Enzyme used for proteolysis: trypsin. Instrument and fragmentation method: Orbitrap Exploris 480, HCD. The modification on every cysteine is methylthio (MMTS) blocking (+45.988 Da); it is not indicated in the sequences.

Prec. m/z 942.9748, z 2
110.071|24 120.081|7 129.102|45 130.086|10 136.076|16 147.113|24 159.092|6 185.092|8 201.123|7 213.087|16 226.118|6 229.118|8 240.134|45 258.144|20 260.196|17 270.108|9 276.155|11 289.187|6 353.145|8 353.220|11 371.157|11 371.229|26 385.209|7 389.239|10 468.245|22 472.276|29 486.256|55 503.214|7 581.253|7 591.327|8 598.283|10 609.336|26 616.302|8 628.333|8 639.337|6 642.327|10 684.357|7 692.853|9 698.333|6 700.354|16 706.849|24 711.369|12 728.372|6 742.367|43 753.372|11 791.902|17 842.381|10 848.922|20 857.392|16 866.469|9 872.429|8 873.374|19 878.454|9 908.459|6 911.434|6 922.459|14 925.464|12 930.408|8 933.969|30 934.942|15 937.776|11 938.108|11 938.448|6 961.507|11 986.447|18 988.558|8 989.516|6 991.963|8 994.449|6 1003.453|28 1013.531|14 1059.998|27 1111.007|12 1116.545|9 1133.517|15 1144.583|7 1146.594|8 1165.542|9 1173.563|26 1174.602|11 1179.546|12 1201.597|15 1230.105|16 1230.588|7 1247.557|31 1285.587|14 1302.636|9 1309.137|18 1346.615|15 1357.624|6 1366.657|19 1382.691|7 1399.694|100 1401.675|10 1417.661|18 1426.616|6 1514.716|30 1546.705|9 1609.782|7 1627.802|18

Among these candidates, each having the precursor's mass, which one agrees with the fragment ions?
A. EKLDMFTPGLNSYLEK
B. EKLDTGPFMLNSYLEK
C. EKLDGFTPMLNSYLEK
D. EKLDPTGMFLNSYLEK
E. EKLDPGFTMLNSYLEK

EKLDPTGMFLNSYLEK (D).

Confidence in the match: 99%
Annotation:
| m/z | ion |
|---|---|
| 1399.694 | y12+ |
| 486.256 | b4+ |
| 240.134 | b2-H2O+ |
| 129.102 | y1-H2O+ |
| 1514.716 | y13+ |
| 933.969 | precursor-H2O++ |
| 371.229 | b3+ |
| 147.113 | y1+ |
| 468.245 | b4-H2O+ |
| 258.144 | b2+ |
| 1627.802 | y14+ |
| 700.354 | y12++ |
| 136.076 | imm. Y |
| 1201.597 | y10+ |
| 1013.531 | y8+ |
| 753.372 | y6+ |
| 276.155 | y2+ |
| 371.157 | int(DPTG) |
| 353.220 | b3-H2O+ |
| 389.239 | y3+ |
| 130.086 | y1-NH3+ |
| 1302.636 | y11+ |
| 866.469 | y7+ |
| 878.454 | y15++ |
| 872.429 | b8+ |
| 1144.583 | y9+ |
| 1609.782 | b14+ |
| 684.357 | b6+ |
| 120.081 | imm. F |
| 639.337 | y5+ |